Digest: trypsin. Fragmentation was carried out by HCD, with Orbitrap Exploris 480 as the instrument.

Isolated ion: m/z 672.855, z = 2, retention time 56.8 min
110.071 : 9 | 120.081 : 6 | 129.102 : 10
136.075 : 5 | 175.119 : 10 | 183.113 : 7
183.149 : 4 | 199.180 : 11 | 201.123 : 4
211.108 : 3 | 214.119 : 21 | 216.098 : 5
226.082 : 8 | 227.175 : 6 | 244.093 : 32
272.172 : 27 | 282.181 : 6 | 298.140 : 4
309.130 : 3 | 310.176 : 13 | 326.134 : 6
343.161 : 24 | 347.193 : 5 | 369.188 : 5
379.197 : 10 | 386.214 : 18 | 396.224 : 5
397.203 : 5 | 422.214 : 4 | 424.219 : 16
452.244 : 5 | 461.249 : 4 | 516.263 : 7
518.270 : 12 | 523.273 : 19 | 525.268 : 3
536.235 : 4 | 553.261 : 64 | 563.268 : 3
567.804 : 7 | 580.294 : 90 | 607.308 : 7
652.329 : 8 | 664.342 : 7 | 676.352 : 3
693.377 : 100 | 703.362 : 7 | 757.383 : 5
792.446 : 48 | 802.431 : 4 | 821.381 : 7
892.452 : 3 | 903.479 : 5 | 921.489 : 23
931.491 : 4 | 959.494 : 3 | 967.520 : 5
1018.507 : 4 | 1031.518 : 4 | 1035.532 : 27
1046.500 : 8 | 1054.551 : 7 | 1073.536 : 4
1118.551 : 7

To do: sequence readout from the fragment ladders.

The precursor is at m/z 672.855, its charge is 2+, and its neutral mass is 1343.695 Da.

y series, read from the C-terminus, starting from water plus a proton (19.018):
y1 175.119: +156.101 = R
y2 272.172: +97.053 = P
y3 386.214: +114.042 = N
y4 523.273: +137.059 = H
y5 580.294: +57.021 = G
y6 693.377: +113.083 = L/I
y7 792.446: +99.069 = V
y8 921.489: +129.043 = E
y9 1035.532: +114.043 = N
Remainder from the last y ion to MH+: 309.17 = residues left unassigned

b ions in order from the N-terminus, measured from a proton (1.007):
b(n) 211.108: +210.101 = residues left unassigned
b(n) 310.176: +99.068 = V
b(n) 424.219: +114.043 = N
b(n) 553.261: +129.042 = E
b(n) 652.329: +99.068 = V
b(n) 959.494: +307.165 = residues left unassigned
b(n) 1073.536: +114.042 = N
Subtract the last b ion from the whole peptide (MH+, less water): 253.16 = possibly P + R (order not shown)

The steps fix <210.101>VNEVLGHNPR, where a mass stands for residues that they leave open. Leu and Ile weigh the same, so both are written L.

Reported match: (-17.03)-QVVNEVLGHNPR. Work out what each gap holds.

The gap of 210.101 is (-17.03)-QV, calculated 210.100.
Calculated mass 1343.695 Da; observed 1343.695 Da.

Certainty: 0.99
Ions assigned: 693.377 (y(6)), 580.294 (y(5)), 553.261 (b(5)), 792.446 (y(7)), 244.093 (internal NE), 272.172 (y(2)), 1035.532 (y(9)), 343.161 (internal VNE), 921.489 (y(8)), 214.119 (internal VN), 523.273 (y(4)), 386.214 (y(3)), 424.219 (b(4)), 310.176 (b(3)), 518.270 (y(9)(2+)), 175.119 (y(1)), 110.071 (imm. H), 652.329 (b(6)), 226.082 (internal NE-H2O), 567.804 (y(10)(2+)), 664.342 (precursor-NH3(2+)), 183.113 (a(2)), 282.181 (a(3)), 452.244 (y(8)-H2O(2+)), 903.479 (y(8)-H2O), 396.224 (a(4)), 216.098 (internal NE-CO), 347.193 (y(6)(2+)), 369.188 (y(3)-NH3), 1073.536 (b(10)), 1018.507 (y(9)-NH3), 422.214 (internal LGHN), 461.249 (y(8)(2+)), 536.235 (b(5)-NH3), 309.130 (internal GHN), 676.352 (y(6)-NH3), 563.268 (y(5)-NH3), 959.494 (b(9)), 525.268 (a(5)), 211.108 (b(2))